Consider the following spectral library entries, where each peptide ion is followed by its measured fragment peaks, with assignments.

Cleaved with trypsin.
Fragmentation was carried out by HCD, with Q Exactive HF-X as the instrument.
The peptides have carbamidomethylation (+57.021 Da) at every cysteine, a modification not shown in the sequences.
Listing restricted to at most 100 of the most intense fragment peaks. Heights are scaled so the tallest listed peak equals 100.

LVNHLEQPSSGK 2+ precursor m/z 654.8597
101.073 | 13 immonium Q; 110.073 | 32 immonium H; 120.046 | 100; 129.104 | 76 y1-H2O; 136.064 | 34; 136.078 | 11; 147.115 | 29 y1; 148.063 | 11; 155.084 | 12; 157.136 | 12
175.123 | 9; 178.444 | 11; 185.167 | 46 a2; 186.128 | 12 y2-H2O; 187.111 | 54 y2-NH3; 204.137 | 21 y2; 213.091 | 11; 213.163 | 37 b2; 214.074 | 9; 215.106 | 59
226.121 | 14; 241.085 | 50; 244.169 | 14; 252.113 | 20; 259.095 | 27; 262.912 | 10; 277.108 | 22; 283.148 | 16; 286.144 | 87; 291.170 | 17 y3
300.930 | 62; 325.109 | 16; 343.120 | 42; 373.215 | 28; 388.140 | 22; 394.215 | 9; 399.230 | 24; 411.256 | 10; 419.120 | 20; 428.226 | 10
436.271 | 13 a4; 454.153 | 15; 457.245 | 11 y5-H2O; 464.266 | 18 b4; 472.163 | 27; 475.257 | 58 y5; 491.754 | 32 y9++; 500.258 | 12; 511.261 | 10; 517.186 | 34
519.267 | 14; 531.271 | 10; 540.265 | 22 y10-NH3++; 547.308 | 25; 548.783 | 59 y10++; 549.276 | 25; 577.354 | 12 b5; 603.325 | 12 y6; 626.300 | 21; 637.317 | 14
645.846 | 16 prec-H2O++; 646.349 | 22 prec-NH3++; 646.836 | 15; 695.392 | 22; 724.831 | 10; 732.358 | 36 y7; 741.390 | 15; 797.914 | 21; 810.422 | 26; 834.464 | 24 b7
845.447 | 52 y8; 909.491 | 41; 917.486 | 14; 982.510 | 15 y9; 1023.579 | 14; 1093.621 | 10; 1096.554 | 22 y10
ID confidence: very strong

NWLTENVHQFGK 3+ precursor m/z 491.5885
101.073 | 2 immonium Q; 104.055 | 13; 110.073 | 6 immonium H; 120.083 | 14 immonium F; 129.104 | 11 y1-H2O; 130.067 | 14; 130.088 | 6 y1-NH3; 132.083 | 2; 136.078 | 7; 142.063 | 5
142.125 | 2; 143.120 | 2; 147.115 | 8 y1; 159.079 | 3; 159.094 | 13 immonium W; 169.079 | 3; 170.063 | 3; 172.118 | 20; 173.133 | 4; 175.122 | 5
177.105 | 3; 186.127 | 2 y2-H2O; 187.147 | 7; 197.131 | 3; 198.130 | 3; 199.090 | 7; 201.127 | 2; 203.106 | 4; 204.137 | 7 y2; 207.114 | 3
213.090 | 3; 215.143 | 5; 217.140 | 92; 227.070 | 2; 231.100 | 4; 235.112 | 3; 239.084 | 3; 244.096 | 2; 244.169 | 4; 245.135 | 18
246.185 | 3; 251.107 | 3; 256.111 | 7; 256.169 | 2; 262.155 | 9; 272.168 | 2; 273.139 | 28 a2; 283.122 | 2 b2-H2O; 284.105 | 4 b2-NH3; 299.143 | 4
300.934 | 6; 301.133 | 7 b2; 310.159 | 3; 314.158 | 2; 332.168 | 3; 345.145 | 2 int. TEN; 345.224 | 4; 351.208 | 6 y3; 364.212 | 10; 384.759 | 3
391.200 | 5; 414.219 | 3 b3; 447.897 | 3; 449.731 | 4; 460.258 | 2; 462.238 | 4 y4-NH3; 470.741 | 4 y8-H2O++; 479.268 | 5 y4; 479.746 | 4 y8++; 480.236 | 7
486.245 | 3; 501.347 | 6; 504.284 | 12; 522.270 | 5; 530.272 | 20 y9++; 540.283 | 3; 577.804 | 3 y10-H2O++; 578.305 | 3 y10-NH3++; 586.816 | 9 y10++; 599.801 | 3
616.329 | 11 y5; 621.342 | 2; 630.368 | 7; 634.359 | 2; 638.367 | 2; 648.413 | 2; 651.356 | 11; 708.398 | 2; 709.419 | 4; 715.398 | 3 y6
720.373 | 3; 727.420 | 10; 738.389 | 100; 829.443 | 7 y7; 834.467 | 2; 851.476 | 9; 868.490 | 5; 898.450 | 3; 958.484 | 5 y8; 1059.539 | 4 y9
ID confidence: very strong

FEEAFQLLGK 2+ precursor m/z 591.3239
100.610 | 1; 101.073 | 3 immonium Q; 102.057 | 6 immonium E; 103.056 | 3; 104.055 | 2; 110.073 | 2; 120.083 | 100 immonium F; 120.090 | 1; 129.104 | 8 y1-H2O; 130.088 | 3 y1-NH3
136.078 | 3; 147.115 | 6 y1; 157.136 | 6; 173.131 | 1; 175.121 | 2; 183.152 | 2; 185.131 | 4; 185.168 | 3; 186.094 | 8; 186.125 | 3 y2-H2O
187.147 | 3; 191.121 | 1 int. AF-CO; 199.183 | 2 int. LL-CO; 201.090 | 2 int. EA; 201.126 | 2; 204.104 | 2; 204.137 | 22 y2; 211.148 | 2; 215.142 | 4; 217.121 | 4
219.117 | 1 int. AF; 227.179 | 1 int. LL; 231.119 | 2; 241.085 | 2 int. EE-H2O; 242.153 | 6 int. QL; 245.116 | 2; 249.106 | 1; 249.127 | 73 a2; 259.094 | 3 int. EE; 260.201 | 2
263.146 | 1; 265.122 | 4; 276.138 | 7 int. FQ; 277.122 | 41 b2; 293.118 | 4; 300.943 | 3; 312.124 | 1 int. EEA-H2O; 314.175 | 1; 317.223 | 14 y3; 324.234 | 2
330.134 | 3 int. EEA; 347.176 | 7 int. AFQ; 355.239 | 1 int. QLL; 367.203 | 2; 377.235 | 1; 389.223 | 4 int. FQL; 395.253 | 2; 406.167 | 8 b3; 430.308 | 12 y4; 431.202 | 1
458.209 | 4; 459.194 | 2 b4-H2O; 460.263 | 4 int. AFQL; 461.259 | 1; 466.274 | 1; 476.219 | 4 int. EAFQ; 476.822 | 3; 477.206 | 3 b4; 484.331 | 1; 502.314 | 1
540.360 | 1; 541.344 | 4 y5-NH3; 544.289 | 1; 547.319 | 2; 558.368 | 7 y5; 561.317 | 2; 571.294 | 4; 572.284 | 2; 573.354 | 2; 579.350 | 2
587.258 | 1; 589.305 | 7; 600.380 | 2; 616.378 | 1; 660.404 | 2; 661.410 | 2; 700.344 | 2; 702.392 | 2; 705.440 | 15 y6; 738.376 | 2
776.477 | 17 y7; 789.500 | 4; 839.416 | 3; 887.510 | 5 y8-H2O; 905.521 | 36 y8; 921.597 | 3; 938.488 | 3; 952.637 | 1; 1016.556 | 2 y9-H2O; 1034.565 | 8 y9
ID confidence: very strong

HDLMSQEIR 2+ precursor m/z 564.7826
101.073 | 3 immonium Q; 102.056 | 3 immonium E; 110.073 | 100 immonium H; 120.083 | 12; 129.104 | 60; 130.067 | 9; 130.088 | 10; 136.078 | 22; 136.089 | 3; 138.068 | 4
143.120 | 4; 145.063 | 4; 147.115 | 17; 157.135 | 4; 158.094 | 3 y1-NH3; 159.079 | 6; 169.099 | 3; 171.115 | 3; 173.130 | 4; 175.122 | 24 y1
178.056 | 6; 181.111 | 11; 183.152 | 9; 185.130 | 3; 187.073 | 4; 198.090 | 3 int. SQ-H2O; 201.125 | 4; 204.138 | 6; 211.147 | 8; 216.100 | 3 int. SQ
216.138 | 6; 217.051 | 4; 225.101 | 3 a2; 235.085 | 5 b2-H2O; 244.131 | 4; 244.167 | 3; 246.127 | 5; 251.153 | 5; 253.097 | 63 b2; 257.095 | 14
258.147 | 3; 260.201 | 8; 270.148 | 3; 274.122 | 6; 279.101 | 8; 288.207 | 20 y2; 300.920 | 4; 344.159 | 5; 348.171 | 14 b3-H2O; 350.138 | 4
366.182 | 12 b3; 402.250 | 4; 435.761 | 6; 456.778 | 13; 491.259 | 4; 492.781 | 3; 497.221 | 5 b4; 520.246 | 3; 530.240 | 4; 533.280 | 3
543.307 | 7; 546.264 | 3; 547.266 | 6; 548.251 | 7; 555.774 | 10 prec-H2O++; 556.286 | 11; 588.314 | 5; 604.312 | 4; 632.345 | 16 y5; 690.361 | 4
691.345 | 4; 701.404 | 6; 702.407 | 10; 736.322 | 3; 738.366 | 3; 744.375 | 3; 754.364 | 3; 762.389 | 17; 763.387 | 25 y6; 769.395 | 4
789.411 | 3; 791.413 | 8; 817.475 | 3; 841.362 | 5 b7; 852.474 | 4; 853.425 | 8; 855.412 | 9; 869.428 | 7; 870.526 | 9; 876.473 | 48 y7
884.391 | 5; 911.549 | 8; 912.547 | 21; 925.444 | 4; 974.468 | 3 y8-NH3; 982.497 | 4; 991.500 | 52 y8; 1001.468 | 4; 1040.487 | 13; 1041.470 | 5
ID confidence: strong